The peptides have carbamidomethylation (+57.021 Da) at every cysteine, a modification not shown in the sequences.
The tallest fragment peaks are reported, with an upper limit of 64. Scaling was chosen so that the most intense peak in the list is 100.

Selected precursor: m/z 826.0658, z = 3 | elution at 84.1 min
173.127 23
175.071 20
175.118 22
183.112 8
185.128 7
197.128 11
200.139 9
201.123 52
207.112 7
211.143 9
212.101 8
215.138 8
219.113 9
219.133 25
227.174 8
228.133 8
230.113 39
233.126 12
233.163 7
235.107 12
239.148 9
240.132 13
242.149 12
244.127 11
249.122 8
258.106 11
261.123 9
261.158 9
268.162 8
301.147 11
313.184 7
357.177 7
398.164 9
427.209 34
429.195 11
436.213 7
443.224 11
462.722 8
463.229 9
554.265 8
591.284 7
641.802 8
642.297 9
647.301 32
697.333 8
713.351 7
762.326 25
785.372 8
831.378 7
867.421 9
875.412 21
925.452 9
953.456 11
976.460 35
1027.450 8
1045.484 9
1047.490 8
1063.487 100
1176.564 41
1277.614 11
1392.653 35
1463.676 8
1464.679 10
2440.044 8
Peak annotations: no ion series assigned
Top candidate: not identified

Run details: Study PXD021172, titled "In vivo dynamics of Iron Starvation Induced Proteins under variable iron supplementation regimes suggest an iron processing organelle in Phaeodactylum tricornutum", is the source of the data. Derived from Phaeodactylum tricornutum. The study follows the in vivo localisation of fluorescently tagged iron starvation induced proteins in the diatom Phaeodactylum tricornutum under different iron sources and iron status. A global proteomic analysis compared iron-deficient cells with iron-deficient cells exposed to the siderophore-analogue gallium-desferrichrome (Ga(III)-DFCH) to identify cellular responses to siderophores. Experimental condition: material: cells. Enzyme used for proteolysis: trypsin. Data acquired on Q Exactive Plus.